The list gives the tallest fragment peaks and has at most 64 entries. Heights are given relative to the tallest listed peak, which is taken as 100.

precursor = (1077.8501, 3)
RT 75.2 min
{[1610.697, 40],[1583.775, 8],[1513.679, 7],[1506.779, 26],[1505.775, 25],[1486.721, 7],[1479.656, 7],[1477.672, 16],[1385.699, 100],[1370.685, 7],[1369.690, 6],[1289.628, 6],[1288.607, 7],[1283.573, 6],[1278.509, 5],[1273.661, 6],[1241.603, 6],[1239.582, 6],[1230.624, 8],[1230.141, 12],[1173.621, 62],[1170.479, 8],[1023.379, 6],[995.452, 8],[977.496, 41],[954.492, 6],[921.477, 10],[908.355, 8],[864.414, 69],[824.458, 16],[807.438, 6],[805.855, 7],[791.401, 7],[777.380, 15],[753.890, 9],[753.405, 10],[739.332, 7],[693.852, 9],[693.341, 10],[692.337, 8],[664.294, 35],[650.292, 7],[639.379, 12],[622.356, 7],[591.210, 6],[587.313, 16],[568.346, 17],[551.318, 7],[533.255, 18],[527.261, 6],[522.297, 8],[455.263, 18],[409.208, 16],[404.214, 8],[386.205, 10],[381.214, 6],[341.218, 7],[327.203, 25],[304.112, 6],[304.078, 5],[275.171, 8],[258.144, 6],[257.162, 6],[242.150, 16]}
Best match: NVLQLANANSTEMDENTPDPVISIMEEQK as its M+1 isotope (good)
Chemical formula: C134H220N36O52S2
Share of listed intensity explained: 61%
Residues whose order the peaks leave open: N1-L3, N7-A8, N9-T17, P18-D19, P20-V21, Q28-K29
Peak assignments:
{[1610.697, 40] (unassigned),[1583.775, 8] (y14-NH3+),[1513.679, 7] (unassigned),[1506.779, 26] (unassigned),[1505.775, 25] (unassigned),[1486.721, 7] (unassigned),[1479.656, 7] (unassigned),[1477.672, 16] (unassigned),[1385.699, 100] (y12+),[1370.685, 7] (unassigned),[1369.690, 6] (unassigned),[1289.628, 6] (unassigned),[1288.607, 7] (unassigned),[1283.573, 6] (unassigned),[1278.509, 5] (unassigned),[1273.661, 6] (unassigned),[1241.603, 6] (unassigned),[1239.582, 6] (unassigned),[1230.624, 8] (unassigned),[1230.141, 12] (unassigned),[1173.621, 62] (y10+),[1170.479, 8] (unassigned),[1023.379, 6] (unassigned),[995.452, 8] (unassigned),[977.496, 41] (y8+),[954.492, 6] (unassigned),[921.477, 10] (b9-NH3+),[908.355, 8] (unassigned),[864.414, 69] (y7+),[824.458, 16] (b8+),[807.438, 6] (b8-NH3+),[805.855, 7] (unassigned),[791.401, 7] (unassigned),[777.380, 15] (y6+),[753.890, 9] (unassigned),[753.405, 10] (unassigned),[739.332, 7] (unassigned),[693.852, 9] (unassigned),[693.341, 10] (unassigned),[692.337, 8] (unassigned),[664.294, 35] (y5+),[650.292, 7] (unassigned),[639.379, 12] (b6+),[622.356, 7] (b6-NH3+),[591.210, 6] (unassigned),[587.313, 16] (y10++),[568.346, 17] (b5+),[551.318, 7] (b5-NH3+),[533.255, 18] (y4+),[527.261, 6] (unassigned),[522.297, 8] (unassigned),[455.263, 18] (b4+),[409.208, 16] (PDPV internal),[404.214, 8] (y3+),[386.205, 10] (y3-H2O+),[381.214, 6] (unassigned),[341.218, 7] (VLQ internal),[327.203, 25] (b3+),[304.112, 6] (unassigned),[304.078, 5] (unassigned),[275.171, 8] (y2+),[258.144, 6] (y2-NH3+),[257.162, 6] (y2-H2O+),[242.150, 16] (LQ internal)}

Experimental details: Sample origin: Maribacter sp. MAR_2009_72. The protease here was trypsin. The mass spectrometer used was Q Exactive HF, with HCD as the fragmentation method.